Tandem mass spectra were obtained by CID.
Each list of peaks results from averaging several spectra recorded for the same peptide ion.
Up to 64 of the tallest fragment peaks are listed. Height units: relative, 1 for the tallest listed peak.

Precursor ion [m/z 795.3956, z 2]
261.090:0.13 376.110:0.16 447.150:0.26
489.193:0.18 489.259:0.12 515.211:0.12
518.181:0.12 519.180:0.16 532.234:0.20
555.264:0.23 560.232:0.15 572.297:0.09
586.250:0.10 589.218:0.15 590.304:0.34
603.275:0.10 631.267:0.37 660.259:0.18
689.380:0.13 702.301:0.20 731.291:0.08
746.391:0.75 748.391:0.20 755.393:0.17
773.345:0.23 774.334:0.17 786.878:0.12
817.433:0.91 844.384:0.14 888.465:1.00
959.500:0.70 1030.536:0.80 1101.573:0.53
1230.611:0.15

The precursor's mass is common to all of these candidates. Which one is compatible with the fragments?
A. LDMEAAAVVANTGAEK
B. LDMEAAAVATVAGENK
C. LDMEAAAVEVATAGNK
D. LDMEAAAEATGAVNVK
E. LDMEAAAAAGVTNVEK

Select E (LDMEAAAAAGVTNVEK).

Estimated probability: 99%
Peak assignments:
| m/z | ion |
|---|---|
| 489.259 | y4 |
| 590.304 | y5 +T |
| 689.380 | y6 +V |
| 746.391 | y7 +G |
| 817.433 | y8 +A |
| 888.465 | y9 +A |
| 959.500 | y10 +A |
| 1030.536 | y11 +A |
| 1101.573 | y12 +A |
| 1230.611 | y13 +E |
| 489.193 | b4 |
| 560.232 | b5 +A |
| 631.267 | b6 +A |
| 702.301 | b7 +A |
| 773.345 | b8 +A |
| 844.384 | b9 +A |
| 572.297 | y5-H2O |
| 532.234 | a5 |
| 603.275 | a6 |
| 786.878 | parent-NH3²⁺ |
| 261.090 | int(ME) |
| 376.110 | int(DME) |
| 447.150 | int(DMEA) |